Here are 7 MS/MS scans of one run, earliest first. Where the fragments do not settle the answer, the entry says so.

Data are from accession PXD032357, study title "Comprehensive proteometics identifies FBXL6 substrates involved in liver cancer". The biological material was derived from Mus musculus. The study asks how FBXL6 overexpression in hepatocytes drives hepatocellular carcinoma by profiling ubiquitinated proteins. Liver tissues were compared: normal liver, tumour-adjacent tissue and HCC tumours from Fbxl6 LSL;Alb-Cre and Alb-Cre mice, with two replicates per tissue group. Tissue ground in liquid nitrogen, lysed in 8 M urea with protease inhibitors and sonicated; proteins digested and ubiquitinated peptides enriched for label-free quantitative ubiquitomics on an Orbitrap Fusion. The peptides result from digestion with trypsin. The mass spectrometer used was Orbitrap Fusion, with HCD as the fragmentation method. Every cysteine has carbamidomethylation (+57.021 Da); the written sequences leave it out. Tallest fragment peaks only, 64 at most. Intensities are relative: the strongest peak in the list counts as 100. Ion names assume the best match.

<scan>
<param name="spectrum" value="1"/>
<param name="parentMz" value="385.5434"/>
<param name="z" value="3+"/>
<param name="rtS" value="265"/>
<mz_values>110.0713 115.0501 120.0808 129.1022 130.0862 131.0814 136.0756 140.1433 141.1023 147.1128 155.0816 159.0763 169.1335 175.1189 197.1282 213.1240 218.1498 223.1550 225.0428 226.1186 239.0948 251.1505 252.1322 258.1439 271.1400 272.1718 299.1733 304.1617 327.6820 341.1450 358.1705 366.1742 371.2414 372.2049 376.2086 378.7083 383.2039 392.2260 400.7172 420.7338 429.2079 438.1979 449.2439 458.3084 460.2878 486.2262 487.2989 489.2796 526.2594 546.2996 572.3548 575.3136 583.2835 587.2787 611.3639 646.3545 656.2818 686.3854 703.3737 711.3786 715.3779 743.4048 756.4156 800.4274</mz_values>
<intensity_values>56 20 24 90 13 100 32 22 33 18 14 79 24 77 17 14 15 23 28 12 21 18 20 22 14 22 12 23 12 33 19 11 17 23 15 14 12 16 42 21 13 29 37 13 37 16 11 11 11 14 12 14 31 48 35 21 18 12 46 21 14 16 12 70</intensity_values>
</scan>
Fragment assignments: y1 +K at 147.1128 | y4 +QEK[GG] at 646.3545 | y5 +P at 743.4048 | y5²⁺ at 372.2049 | y6 +G at 800.4274 | y6²⁺ at 400.7172 | y7²⁺ +P at 449.2439 | b3 +VAS at 258.1439 | y1-H2O at 129.1022 | y1-NH3 at 130.0862 | y2-H2O at 371.2414
Candidate: VASPGPQEK[GG]K
Match confidence: 0.98

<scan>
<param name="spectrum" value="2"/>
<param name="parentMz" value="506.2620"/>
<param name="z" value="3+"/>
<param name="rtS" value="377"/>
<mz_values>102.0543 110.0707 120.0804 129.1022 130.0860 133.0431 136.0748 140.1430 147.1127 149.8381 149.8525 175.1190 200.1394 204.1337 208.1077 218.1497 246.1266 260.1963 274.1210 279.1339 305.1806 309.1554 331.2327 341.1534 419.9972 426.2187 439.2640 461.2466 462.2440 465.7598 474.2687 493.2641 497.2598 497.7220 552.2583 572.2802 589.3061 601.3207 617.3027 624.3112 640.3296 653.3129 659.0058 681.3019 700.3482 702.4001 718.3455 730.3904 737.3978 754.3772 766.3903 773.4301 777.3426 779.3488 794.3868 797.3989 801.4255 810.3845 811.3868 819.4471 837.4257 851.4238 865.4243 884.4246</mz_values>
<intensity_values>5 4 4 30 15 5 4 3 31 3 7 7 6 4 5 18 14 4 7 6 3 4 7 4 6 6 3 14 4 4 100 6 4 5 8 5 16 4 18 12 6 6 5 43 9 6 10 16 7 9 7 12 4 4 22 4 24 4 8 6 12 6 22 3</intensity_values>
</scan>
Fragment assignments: y1 +R at 175.1190 | y4 +GQT at 461.2466 | y5 +Q at 589.3061 | y6 +E at 718.3455 | y5-NH3 at 572.2802 | E immonium at 102.0543
Candidate: GTK[GG]AIDVEQGQTR
Match confidence: 0.90
Probably mixed in: RFTM[Oxidation]ELAK, charge 2, m/z 506.27; its peaks: y1 at 147.1127 | y2 at 218.1497 | y3 at 331.2327 | b4 at 552.2583 | b5 at 681.3019 | b6 at 794.3868 | b7 at 865.4243

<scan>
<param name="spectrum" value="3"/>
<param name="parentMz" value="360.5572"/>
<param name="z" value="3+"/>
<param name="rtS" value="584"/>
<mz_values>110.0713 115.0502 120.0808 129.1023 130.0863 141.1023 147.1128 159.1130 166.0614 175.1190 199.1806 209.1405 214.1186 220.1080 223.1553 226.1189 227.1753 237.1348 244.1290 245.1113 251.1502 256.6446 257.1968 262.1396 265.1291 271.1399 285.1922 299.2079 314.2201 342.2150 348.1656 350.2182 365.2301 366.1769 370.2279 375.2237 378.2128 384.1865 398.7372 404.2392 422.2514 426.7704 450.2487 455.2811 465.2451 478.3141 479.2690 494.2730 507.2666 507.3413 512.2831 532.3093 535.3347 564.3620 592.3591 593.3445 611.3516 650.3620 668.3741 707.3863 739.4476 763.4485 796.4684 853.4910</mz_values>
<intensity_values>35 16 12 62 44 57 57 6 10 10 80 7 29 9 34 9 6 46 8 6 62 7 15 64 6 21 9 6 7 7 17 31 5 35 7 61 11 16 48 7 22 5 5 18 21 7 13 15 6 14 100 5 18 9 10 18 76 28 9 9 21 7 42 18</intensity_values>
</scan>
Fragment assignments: y1 +K at 147.1128 | y2 +D at 262.1396 | y3 +L at 375.2237 | y4 +H at 512.2831 | y4²⁺ at 256.6446 | y5 +V at 611.3516 | y6 +K[GG] at 853.4910 | b2 +LI at 227.1753 | y1-H2O at 129.1023 | y1-NH3 at 130.0863 | y2-H2O at 244.1290 | y2-NH3 at 245.1113 | y4-H2O at 494.2730 | y5-H2O at 593.3445 | a2 at 199.1806 | int. VH-CO at 209.1405 | int. HL-CO at 223.1553 | int. VH at 237.1348 | int. HL at 251.1502 | int. K[GG]V-CO at 314.2201 | int. K[GG]V at 342.2150 | int. VHL at 350.2182 | int. HLD at 366.1769 | int. VHLD at 465.2451 | int. K[GG]VH at 479.2690 | int. IK[GG]VH at 592.3591 | H immonium at 110.0713
Candidate: LIK[GG]VHLDK
Match confidence: 0.99

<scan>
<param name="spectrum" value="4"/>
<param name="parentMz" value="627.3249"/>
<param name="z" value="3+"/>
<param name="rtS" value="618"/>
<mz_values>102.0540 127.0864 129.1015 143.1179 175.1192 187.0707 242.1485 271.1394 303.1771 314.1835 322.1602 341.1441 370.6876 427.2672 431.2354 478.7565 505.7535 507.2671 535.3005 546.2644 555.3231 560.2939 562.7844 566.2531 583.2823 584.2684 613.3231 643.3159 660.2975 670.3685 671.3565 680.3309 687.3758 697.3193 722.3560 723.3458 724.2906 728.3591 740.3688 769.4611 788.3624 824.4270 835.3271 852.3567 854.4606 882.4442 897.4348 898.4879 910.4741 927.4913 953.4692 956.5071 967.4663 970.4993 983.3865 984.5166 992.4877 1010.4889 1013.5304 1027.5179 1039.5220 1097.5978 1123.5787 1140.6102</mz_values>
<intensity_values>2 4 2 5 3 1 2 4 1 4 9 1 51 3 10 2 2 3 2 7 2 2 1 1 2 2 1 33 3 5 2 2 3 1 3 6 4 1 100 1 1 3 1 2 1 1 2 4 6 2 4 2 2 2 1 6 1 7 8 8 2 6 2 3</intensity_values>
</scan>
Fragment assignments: y9 at 1140.6102 | b5 at 643.3159 | b6 +P at 740.3688 | y9-NH3 at 1123.5787 | b6-H2O at 722.3560 | b6-NH3 at 723.3458 | E immonium at 102.0540
Candidate: [Acetyl]-MENLLPPSGFSYLKK[GG]
Match confidence: 0.45
Runners-up: [Acetyl]-MENLLPPSGFSYLK[GG]K 0.10; none of these 0.45

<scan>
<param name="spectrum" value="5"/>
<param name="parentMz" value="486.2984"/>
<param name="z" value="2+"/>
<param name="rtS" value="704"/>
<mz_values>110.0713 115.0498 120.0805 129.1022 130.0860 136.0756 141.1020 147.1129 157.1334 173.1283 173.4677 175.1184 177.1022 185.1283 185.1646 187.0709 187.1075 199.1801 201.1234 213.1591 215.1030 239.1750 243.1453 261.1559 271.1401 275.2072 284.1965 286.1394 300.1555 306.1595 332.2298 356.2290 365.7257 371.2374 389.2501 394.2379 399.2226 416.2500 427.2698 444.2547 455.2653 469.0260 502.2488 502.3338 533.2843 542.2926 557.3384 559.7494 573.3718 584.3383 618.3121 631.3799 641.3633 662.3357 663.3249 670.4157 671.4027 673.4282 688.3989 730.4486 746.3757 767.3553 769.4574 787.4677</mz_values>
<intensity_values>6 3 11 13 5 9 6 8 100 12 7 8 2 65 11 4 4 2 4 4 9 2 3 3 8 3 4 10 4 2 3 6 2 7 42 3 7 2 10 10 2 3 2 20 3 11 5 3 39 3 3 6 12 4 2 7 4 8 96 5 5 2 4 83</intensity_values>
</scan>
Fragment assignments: y1 +K at 147.1129 | y2 +K[GG] at 389.2501 | y3 +L at 502.3338 | y4 +A at 573.3718 | y5 +D at 688.3989 | y6 +V at 787.4677 | y6²⁺ at 394.2379 | b2 +AL at 185.1283 | b3 +V at 284.1965 | b4 +D at 399.2226 | y1-H2O at 129.1022 | y1-NH3 at 130.0860 | y2-H2O at 371.2374 | y6-H2O at 769.4574 | a2 at 157.1334 | int. LV-CO at 185.1646 | int. DA at 187.0709 | int. VD-CO at 187.1075 | int. LV at 213.1591 | int. VD at 215.1030 | int. VDA at 286.1394 | int. DAL at 300.1555 | int. LK[GG] at 356.2290 | int. DALK[GG] at 542.2926
Candidate: ALVDALK[GG]K
Match confidence: 0.99

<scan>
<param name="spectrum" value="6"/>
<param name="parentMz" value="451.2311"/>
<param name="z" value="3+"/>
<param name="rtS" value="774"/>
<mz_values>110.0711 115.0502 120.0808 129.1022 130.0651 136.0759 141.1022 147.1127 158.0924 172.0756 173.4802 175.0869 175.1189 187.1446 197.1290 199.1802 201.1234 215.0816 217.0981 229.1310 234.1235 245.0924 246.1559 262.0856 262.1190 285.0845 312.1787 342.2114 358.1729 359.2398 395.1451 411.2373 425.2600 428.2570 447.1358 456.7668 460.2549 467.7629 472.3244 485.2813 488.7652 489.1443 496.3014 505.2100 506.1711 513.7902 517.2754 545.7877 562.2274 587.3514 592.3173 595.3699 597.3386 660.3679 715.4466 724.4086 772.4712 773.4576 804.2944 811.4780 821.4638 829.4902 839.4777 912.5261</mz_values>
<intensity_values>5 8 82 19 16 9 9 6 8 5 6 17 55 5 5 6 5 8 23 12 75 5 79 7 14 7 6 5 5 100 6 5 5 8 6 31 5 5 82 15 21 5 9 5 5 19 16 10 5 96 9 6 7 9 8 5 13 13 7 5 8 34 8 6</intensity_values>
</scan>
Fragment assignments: y1 +R at 175.1189 | y2 +A at 246.1559 | y3 +I at 359.2398 | y4 +L at 472.3244 | y5 +D at 587.3514 | y6 +K[GG] at 829.4902 | y7²⁺ +M[Oxidation] at 488.7652 | y8²⁺ +G at 517.2754 | y9²⁺ +G at 545.7877 | b2 +NF at 262.1190 | y1-NH3 at 158.0924 | y2-NH3 at 229.1310 | y3-NH3 at 342.2114 | y6-H2O at 811.4780 | y7-CH4SO at 912.5261 | y7-CH4SO²⁺ at 456.7668 | y8-CH4SO²⁺ at 485.2813 | y9-CH4SO²⁺ at 513.7902 | b2-NH3 at 245.0924 | b5-NH3 at 506.1711 | a2 at 234.1235 | int. GG at 115.0502 | int. GGM[Oxidation] at 262.0856 | int. K[GG]D at 358.1729 | int. M[Oxidation]K[GG]D at 505.2100 | int. GM[Oxidation]K[GG]D at 562.2274 | F immonium at 120.0808
Candidate: NFGGM[Oxidation]K[GG]DLIAR
Match confidence: 0.99

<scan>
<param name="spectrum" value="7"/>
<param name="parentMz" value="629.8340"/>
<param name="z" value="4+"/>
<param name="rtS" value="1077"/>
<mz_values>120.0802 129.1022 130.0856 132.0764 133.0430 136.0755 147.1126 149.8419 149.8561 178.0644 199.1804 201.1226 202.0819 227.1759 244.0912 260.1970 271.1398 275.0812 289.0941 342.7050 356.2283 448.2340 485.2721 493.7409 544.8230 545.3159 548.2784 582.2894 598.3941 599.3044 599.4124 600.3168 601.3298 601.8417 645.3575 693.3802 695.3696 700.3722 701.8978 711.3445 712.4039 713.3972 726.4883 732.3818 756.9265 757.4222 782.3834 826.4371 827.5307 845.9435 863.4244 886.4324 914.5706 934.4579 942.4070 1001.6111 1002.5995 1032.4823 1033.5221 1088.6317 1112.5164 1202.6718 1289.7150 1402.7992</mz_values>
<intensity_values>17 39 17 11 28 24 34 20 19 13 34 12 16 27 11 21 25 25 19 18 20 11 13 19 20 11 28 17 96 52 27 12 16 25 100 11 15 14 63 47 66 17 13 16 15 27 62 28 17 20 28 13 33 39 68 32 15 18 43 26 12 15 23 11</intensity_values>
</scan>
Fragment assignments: y1 +K at 147.1126 | y2 +L at 260.1970 | y6 at 598.3941 | y7 +K at 726.4883 | y8 +T at 827.5307 | y9 +S at 914.5706 | y10 +S at 1001.6111 | y11 +S at 1088.6317 | y11²⁺ at 544.8230 | y12 +N at 1202.6718 | y12²⁺ at 601.8417 | y13 +S at 1289.7150 | y13²⁺ at 645.3575 | y14 +L at 1402.7992 | y14²⁺ at 701.8978 | y16²⁺ +CQ at 845.9435 | b2 +LK[GG] at 356.2283 | b3 +E at 485.2721 | b5 +NI at 712.4039 | b6 +N at 826.4371 | b7²⁺ +C at 493.7409 | y1-H2O at 129.1022 | y1-NH3 at 130.0856 | y14-NH3²⁺ at 693.3802 | y15-H2O²⁺ at 756.9265 | y15-NH3²⁺ at 757.4222 | b4-NH3 at 582.2894 | b5-NH3 at 695.3696 | int. LL-CO at 199.1804 | int. LS at 201.1226 | int. SN at 202.0819 | int. LL at 227.1759 | int. EN at 244.0912 | int. NC at 275.0812 | int. CQ at 289.0941 | C(cam) immonium at 133.0430
Candidate: LK[GG]ENINCQLSNSSSTKPGALLK
Match confidence: 0.99